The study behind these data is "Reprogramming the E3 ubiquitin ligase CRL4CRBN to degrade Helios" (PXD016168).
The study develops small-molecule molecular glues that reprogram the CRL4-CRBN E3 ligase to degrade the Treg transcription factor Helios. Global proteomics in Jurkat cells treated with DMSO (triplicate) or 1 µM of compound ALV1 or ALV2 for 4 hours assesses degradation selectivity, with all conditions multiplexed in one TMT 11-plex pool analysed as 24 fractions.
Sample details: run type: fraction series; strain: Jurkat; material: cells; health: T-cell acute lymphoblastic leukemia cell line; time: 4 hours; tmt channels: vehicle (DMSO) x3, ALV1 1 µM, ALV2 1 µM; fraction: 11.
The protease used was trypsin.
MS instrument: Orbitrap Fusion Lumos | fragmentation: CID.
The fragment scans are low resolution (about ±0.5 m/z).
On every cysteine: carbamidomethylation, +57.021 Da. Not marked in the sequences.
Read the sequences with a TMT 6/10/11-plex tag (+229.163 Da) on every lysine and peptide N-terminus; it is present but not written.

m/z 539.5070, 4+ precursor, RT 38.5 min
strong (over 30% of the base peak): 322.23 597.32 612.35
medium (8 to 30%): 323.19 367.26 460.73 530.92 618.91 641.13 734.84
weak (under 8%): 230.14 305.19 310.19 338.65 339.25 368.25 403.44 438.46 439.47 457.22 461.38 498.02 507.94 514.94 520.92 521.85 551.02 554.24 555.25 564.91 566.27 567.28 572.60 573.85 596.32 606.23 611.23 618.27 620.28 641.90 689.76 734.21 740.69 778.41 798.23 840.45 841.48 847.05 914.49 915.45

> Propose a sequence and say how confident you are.
HPPDEDFRGPPDEDFR
Confidence: almost certain

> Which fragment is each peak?
612.35 b8^2+, 322.23 y2, 597.32 y15^3+, 367.26 b1, 460.73 b6^2+, 641.13 b9^2+, 530.92 b12^3+, 438.46 y7^2+, 618.27 y10^2+, 339.25 a1, 368.25 b1 M+1, 338.65 b4^2+

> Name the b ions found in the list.
b1, b4, b6, b8, b9 and b12.

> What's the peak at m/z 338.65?
m/z 338.65 is identified as b4^2+, representing the first 4 residues (HPPD), charge 2+.

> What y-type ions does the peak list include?
y2, y7, y10 and y15.